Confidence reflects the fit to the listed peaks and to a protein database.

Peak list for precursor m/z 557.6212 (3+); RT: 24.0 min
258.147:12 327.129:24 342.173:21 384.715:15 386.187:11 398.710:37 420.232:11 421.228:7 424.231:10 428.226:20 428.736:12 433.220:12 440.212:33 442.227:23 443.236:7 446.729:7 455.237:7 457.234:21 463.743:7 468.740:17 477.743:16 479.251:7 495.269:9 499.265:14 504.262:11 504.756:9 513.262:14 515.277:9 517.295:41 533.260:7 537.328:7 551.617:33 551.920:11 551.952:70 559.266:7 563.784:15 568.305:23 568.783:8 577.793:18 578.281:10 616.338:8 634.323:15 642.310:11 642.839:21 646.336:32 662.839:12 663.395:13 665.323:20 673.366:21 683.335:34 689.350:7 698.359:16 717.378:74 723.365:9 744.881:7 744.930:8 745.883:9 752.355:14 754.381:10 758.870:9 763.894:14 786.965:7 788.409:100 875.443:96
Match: [Gln->pyro-Glu]-QSEIKNLSAAELQEK
Assignment confidence: 99%
Modifications: cyclisation to pyroglutamate on the N-terminus
Molecular formula: C71H119N19O27
Calculated mass: 1669.8523 Da
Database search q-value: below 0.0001
Source protein: Large ribosomal subunit protein uL29 (rpmC, A0AA94JNI1)
Residues: 3-17
Measured neutral mass: 1669.842 Da
Interpreted peaks: 517.295 y(4), 646.336 y(5), 717.378 y(6), 788.409 y(7), 875.443 y(8), 683.335 b(6), 342.173 b(6)++, 398.710 b(7)++, 442.227 b(8)++, 477.743 b(9)++, 513.262 b(10)++, 577.793 b(11)++, 634.323 b(12)++, 698.359 b(13)++, 258.147 y(2)-H2O, 665.323 b(6)-H2O, 433.220 b(8)-H2O++, 468.740 b(9)-H2O++, 504.262 b(10)-H2O++, 504.756 b(10)-NH3++, 568.783 b(11)-H2O++, 689.350 b(13)-H2O++, 754.381 b(14)-NH3++, 551.617 precursor-H2O+++, 551.952 precursor-NH3+++

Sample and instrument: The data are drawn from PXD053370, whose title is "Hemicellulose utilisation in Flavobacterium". The material is from Flavobacterium sp. F52. Recorded for this sample: strain: DSM2064 (UW101); material: whole cells; medium: minimal A medium with glucose. Proteins were proteolysed with trypsin. These spectra were measured on Orbitrap Fusion.